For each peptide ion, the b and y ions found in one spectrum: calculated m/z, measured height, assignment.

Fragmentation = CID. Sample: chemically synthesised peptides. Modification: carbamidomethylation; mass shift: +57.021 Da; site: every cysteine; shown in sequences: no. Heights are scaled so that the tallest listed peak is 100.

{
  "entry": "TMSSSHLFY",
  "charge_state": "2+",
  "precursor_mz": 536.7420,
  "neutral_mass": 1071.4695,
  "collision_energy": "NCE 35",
  "masses": [182.0812,233.0954,290.1499,316.1288,320.1275,329.1496,372.6709,377.1819,407.1595,420.6980,442.2336,446.2051,486.2182,494.1915,579.2925,631.2504,666.3246,744.3345,753.3566,840.3887,891.4029,971.4291],
  "heights": [18,25,1,1,3,14,2,1,2,2,1,10,2,1,2,3,4,15,8,100,44,1],
  "ann": ["y_1","b_2","y_4²⁺","b_6²⁺","b_3","y_2","b_7²⁺","y_6²⁺","b_4","y_7²⁺","y_3","b_8²⁺","y_8²⁺","b_5","y_4","b_6","y_5","b_7","y_6","y_7","b_8","y_8"]
}

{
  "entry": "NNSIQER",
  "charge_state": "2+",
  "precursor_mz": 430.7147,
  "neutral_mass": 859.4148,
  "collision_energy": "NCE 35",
  "masses": [175.1190,229.0931,273.1557,304.1616,316.1252,316.6718,373.6932,545.3042,557.2678,632.3362,686.3104,746.3792],
  "heights": [24,100,1,19,6,6,2,2,2,50,36,2],
  "ann": ["y_1","b_2","y_4²⁺","y_2","b_3","y_5²⁺","y_6²⁺","y_4","b_5","y_5","b_6","y_6"]
}

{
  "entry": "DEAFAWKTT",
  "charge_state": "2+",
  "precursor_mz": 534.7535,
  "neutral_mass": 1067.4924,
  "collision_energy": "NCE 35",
  "masses": [221.1132,245.0768,268.1474,316.1139,349.2082,377.2001,412.7187,424.7005,463.1823,475.2243,477.2400,606.3246,720.2988,753.3930,824.4301,848.3937,949.4414,953.4727],
  "heights": [22,46,1,62,65,1,5,3,55,33,2,100,76,67,53,44,65,1],
  "ann": ["y_2","b_2","y_4²⁺","b_3","y_3","y_6²⁺","y_7²⁺","b_7²⁺","b_4","b_8²⁺","y_8²⁺","y_5","b_6","y_6","y_7","b_7","b_8","y_8"]
}

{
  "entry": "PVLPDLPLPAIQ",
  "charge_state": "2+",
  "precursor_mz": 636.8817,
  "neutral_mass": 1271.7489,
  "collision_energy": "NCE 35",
  "masses": [197.1284,260.1605,310.2125,331.1976,407.2653,428.2504,522.2922,541.3344,635.3763,732.4291,751.4713,845.5131,866.4982,942.5659,963.5510,1013.6030,1076.6350,1126.6870,1175.7035],
  "heights": [2,12,10,1,1,100,6,4,1,3,3,99,1,2,16,35,1,76,1],
  "ann": ["b_2","y_2","b_3","y_3","b_4","y_4","b_5","y_5","b_6","b_7","y_7","b_8","y_8","b_9","y_9","b_10","y_10","b_11","y_11"]
}

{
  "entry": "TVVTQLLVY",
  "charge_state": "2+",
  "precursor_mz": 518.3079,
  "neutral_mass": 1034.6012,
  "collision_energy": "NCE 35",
  "masses": [182.0812,201.1234,281.1496,300.1918,394.2336,401.2395,507.3177,529.2980,635.3763,642.3821,736.4240,755.4662,835.4924,854.5346],
  "heights": [67,4,23,1,15,4,17,6,3,15,5,32,3,100],
  "ann": ["y_1","b_2","y_2","b_3","y_3","b_4","y_4","b_5","y_5","b_6","y_6","b_7","y_7","b_8"]
}